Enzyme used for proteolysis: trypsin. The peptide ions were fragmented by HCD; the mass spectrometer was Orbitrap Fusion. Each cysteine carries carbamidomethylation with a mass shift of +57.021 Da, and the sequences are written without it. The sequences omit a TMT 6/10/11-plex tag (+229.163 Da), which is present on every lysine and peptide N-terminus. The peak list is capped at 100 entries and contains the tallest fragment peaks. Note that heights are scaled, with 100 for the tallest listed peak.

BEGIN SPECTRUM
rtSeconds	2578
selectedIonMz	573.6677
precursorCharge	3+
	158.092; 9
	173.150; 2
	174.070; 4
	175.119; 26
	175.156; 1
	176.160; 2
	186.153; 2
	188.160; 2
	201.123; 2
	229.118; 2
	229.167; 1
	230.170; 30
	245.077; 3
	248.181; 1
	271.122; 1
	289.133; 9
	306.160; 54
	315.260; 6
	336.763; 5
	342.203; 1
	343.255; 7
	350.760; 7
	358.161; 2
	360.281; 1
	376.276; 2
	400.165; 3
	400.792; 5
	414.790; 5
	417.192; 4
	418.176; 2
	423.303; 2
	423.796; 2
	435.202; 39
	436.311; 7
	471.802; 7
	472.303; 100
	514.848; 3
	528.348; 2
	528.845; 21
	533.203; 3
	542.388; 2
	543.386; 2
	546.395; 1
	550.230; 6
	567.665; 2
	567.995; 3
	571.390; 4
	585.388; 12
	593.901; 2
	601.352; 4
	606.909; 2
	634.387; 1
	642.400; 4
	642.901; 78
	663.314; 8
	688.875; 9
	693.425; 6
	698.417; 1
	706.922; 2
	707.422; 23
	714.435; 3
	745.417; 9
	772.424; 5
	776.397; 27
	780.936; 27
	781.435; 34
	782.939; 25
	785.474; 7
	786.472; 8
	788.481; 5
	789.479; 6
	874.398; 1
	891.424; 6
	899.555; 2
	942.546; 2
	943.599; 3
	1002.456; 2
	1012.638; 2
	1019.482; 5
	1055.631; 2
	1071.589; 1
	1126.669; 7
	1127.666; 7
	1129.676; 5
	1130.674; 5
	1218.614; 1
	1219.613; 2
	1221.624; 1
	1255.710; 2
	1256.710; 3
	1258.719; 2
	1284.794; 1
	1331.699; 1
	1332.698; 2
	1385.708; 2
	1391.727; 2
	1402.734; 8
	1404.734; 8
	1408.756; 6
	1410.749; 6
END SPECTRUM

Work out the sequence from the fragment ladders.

Neutral precursor mass: 1717.981 Da, from m/z 573.6677 at charge 3+.

The y ions, taken from the C-terminus, build up from water plus a proton (19.018):
y1 175.119: +156.101 = R
y2 306.160: +131.041 = M
y3 435.202: +129.042 = E
y4 550.230: +115.028 = D
y5 663.314: +113.084 = L/I
y6 776.397: +113.083 = L/I
y7 891.424: +115.027 = D
y8 1019.482: +128.058 = Q
Step from the last y ion to MH+: 699.51 = a gap that may be K(+229.16) + L/I, after taking off the terminal +229.16 (this step gives no order)

The b series goes from the N-terminus, and its starting value is a proton (1.007):
b1 343.255: +342.248 = L/I with the terminal +229.16
b(n) 943.599: +600.344 = residues not identified by this step
b(n) 1284.794: +341.195 = residues not identified by this step
From the end of the b ladder to the whole peptide (MH+, less water): 416.18 = residues not identified by this step

Between the cleavages of b 343.255 and y 1019.482, by the precursor mass: 357.26 = K(+229.16)

The sequence assigned to this spectrum is LKQDILDEMR, and its computed mass is 1717.980 Da. The ladders do not distinguish L from I.

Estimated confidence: very high
Peak assignments: y1-NH3 158.09 | y1 175.12 | int. DI-CO 201.12 | int. DI 229.12 | intact tag 230.17 | int. DE 245.08 | y2-NH3 289.13 | y2 306.16 | a1 315.26 | int. DIL 342.20 | b1 343.26 | b2++ 350.76 | int. LDE 358.16 | b3++ 414.79 | y3-H2O 417.19 | y3-NH3 418.18 | y3 435.20 | b4++ 472.30 | b5++ 528.85 | y4-NH3 533.20 | y4 550.23 | p-H2O+++ 567.67 | p-NH3+++ 568.00 | b6++ 585.39 | int. KQD 601.35 | b7-NH3++ 634.39 | b7++ 642.90 | y5 663.31 | y9++ 688.88 | b8-H2O++ 698.42 | b8++ 707.42 | int. KQDI 714.44 | y6 776.40 | y7-NH3 874.40 | y7 891.42 | b4 943.60 | y8-NH3 1002.46 | y8 1019.48 | b7 1284.79